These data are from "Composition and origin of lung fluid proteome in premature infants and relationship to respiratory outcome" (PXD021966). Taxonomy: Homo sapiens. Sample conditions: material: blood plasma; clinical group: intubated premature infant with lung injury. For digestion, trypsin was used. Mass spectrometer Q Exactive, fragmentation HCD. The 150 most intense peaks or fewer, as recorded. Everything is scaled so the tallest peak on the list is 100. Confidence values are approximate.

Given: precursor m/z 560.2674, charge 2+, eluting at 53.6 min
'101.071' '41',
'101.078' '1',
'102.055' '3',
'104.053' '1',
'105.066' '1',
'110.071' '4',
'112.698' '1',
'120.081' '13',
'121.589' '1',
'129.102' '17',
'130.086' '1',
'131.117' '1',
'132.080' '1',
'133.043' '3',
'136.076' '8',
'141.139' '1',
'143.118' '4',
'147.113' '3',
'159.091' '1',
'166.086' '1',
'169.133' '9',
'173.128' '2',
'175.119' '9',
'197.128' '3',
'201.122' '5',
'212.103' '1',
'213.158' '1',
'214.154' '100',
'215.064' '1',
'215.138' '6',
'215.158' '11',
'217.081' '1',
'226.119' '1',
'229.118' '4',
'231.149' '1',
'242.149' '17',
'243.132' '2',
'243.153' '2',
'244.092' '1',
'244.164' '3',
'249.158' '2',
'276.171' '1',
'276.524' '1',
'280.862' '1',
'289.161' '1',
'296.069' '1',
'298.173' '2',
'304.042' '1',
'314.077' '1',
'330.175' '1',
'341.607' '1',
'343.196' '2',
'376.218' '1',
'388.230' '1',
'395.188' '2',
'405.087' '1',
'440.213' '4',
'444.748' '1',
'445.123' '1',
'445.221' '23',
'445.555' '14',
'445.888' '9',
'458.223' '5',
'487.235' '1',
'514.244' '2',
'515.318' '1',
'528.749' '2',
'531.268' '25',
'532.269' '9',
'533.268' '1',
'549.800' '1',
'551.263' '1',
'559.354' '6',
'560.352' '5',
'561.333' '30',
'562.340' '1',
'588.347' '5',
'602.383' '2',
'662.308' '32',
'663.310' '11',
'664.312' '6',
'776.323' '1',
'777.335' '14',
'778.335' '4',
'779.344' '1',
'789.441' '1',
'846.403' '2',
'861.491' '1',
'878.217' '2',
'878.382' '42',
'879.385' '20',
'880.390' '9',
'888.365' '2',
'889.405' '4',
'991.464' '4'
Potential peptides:
* [Carbamidomethyl]-ALTDMPQMR (0.85)
* anything else (0.15)
Molecular formula: C45H78N14O15S2
Theoretical neutral mass: 1118.5213 Da
Cleavages seen: 6 of 8
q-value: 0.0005
Species: Homo sapiens
Residues whose order the peaks leave open: P6-M8
Explained peaks: 101.071 (a1); 104.053 (immonium M); 175.119 (y1); 197.128 (int. LT-H2O); 214.154 (a2); 215.138 (int. LT); 215.158 (a2 M+1); 217.081 (int. TD); 226.119 (int. PQ); 242.149 (b2); 243.153 (b2 M+1); 343.196 (b3); 440.213 (b4-H2O); 458.223 (b4); 487.235 (y8-H2O++); 514.244 (y4-NH3); 531.268 (y4); 532.269 (y4 M+1); 533.268 (y4 M+2); 551.263 (prec-H2O++); 662.308 (y5); 663.310 (y5 M+1); 664.312 (y5 M+2); 777.335 (y6); 778.335 (y6 M+1); 779.344 (y6 M+2); 878.382 (y7); 879.385 (y7 M+1); 880.390 (y7 M+2); 991.464 (y8)